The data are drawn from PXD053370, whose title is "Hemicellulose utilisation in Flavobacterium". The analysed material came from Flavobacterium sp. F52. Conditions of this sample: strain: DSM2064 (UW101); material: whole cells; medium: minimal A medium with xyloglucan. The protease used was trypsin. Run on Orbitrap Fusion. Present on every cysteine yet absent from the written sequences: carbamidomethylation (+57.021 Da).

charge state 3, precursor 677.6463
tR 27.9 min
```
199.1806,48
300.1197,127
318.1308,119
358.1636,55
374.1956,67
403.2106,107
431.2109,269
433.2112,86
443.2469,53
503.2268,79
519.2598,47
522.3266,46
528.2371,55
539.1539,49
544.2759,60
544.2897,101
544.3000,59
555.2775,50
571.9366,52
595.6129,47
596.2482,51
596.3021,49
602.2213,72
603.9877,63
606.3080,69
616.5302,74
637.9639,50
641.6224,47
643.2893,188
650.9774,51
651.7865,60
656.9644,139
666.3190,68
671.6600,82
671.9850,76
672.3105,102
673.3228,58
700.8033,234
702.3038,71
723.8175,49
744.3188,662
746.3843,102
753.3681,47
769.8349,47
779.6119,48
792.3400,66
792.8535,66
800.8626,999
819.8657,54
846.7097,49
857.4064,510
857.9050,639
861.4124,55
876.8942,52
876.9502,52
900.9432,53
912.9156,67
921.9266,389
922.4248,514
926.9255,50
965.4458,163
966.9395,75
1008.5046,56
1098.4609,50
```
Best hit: TSEIISDNYFDSRPDGSK
Confidence in the match: 0.99
Close rivals: -
Modifications: none | Calculated monoisotopic mass: 2029.9229 Da | Precursor error: -2.9 ppm | Bonds covered: 9 of 17 | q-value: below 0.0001 | Neutral mass: 2029.917 Da | Residues whose order the peaks leave open: N8-F10, S12-K18
Assignments: 746.3843 y7, 861.4124 y8, 643.2893 y11(2+), 700.8033 y12(2+), 744.3188 y13(2+), 800.8626 y14(2+), 857.4064 y15(2+), 571.9366 y15(3+), 921.9266 y16(2+), 965.4458 y17(2+), 318.1308 b3, 431.2109 b4, 544.3000 b5, 792.3400 y14-NH3(2+), 912.9156 y16-H2O(2+), 300.1197 b3-H2O, 671.9850 precursor-NH3(3+), 443.2469 internal SEII, 857.9050 y15(2+) iso1, 922.4248 y16(2+) iso1